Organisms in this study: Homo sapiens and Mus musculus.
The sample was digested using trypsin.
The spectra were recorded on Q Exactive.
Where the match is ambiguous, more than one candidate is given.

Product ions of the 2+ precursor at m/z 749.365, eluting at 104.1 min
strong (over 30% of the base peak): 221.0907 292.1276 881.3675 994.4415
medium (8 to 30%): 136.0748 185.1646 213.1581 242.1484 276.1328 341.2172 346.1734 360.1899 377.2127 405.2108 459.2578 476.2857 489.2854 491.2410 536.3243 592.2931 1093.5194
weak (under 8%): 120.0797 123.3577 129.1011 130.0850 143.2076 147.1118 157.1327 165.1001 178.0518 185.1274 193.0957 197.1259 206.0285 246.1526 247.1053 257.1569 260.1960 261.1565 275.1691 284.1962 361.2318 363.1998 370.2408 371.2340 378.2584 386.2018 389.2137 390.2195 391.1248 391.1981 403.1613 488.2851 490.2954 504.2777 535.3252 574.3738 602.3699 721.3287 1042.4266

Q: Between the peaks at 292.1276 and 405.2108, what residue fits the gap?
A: gap=113.0832; residue=leucine or isoleucine (L/I); residue mass=113.0841

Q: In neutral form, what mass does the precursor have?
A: 1496.715 Da, from (m/z − 1.00728) × 2.

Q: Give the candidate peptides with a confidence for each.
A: YGALVIC(+57.02)ETSEQK (0.99)

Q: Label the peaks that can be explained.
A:
129.1011: y1-H2O
130.0850: y1-NH3
136.0748: Y immonium
147.1118: y1
157.1327: int AL-CO
185.1274: int AL
185.1646: int LV-CO
193.0957: a2
213.1581: int LV
221.0907: b2
242.1484: int GAL
257.1569: y2-H2O
275.1691: y2
284.1962: int ALV
292.1276: b3
341.2172: int GALV
377.2127: a4
386.2018: y3-H2O
391.1248: int C(+57.02)ET
403.1613: int IC(+57.02)E
405.2108: b4
476.2857: a5
491.2410: y4
504.2777: b5
592.2931: y5
721.3287: y6
881.3675: y7
994.4415: y8
1093.5194: y9

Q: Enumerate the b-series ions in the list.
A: b2, b3, b4 and b5.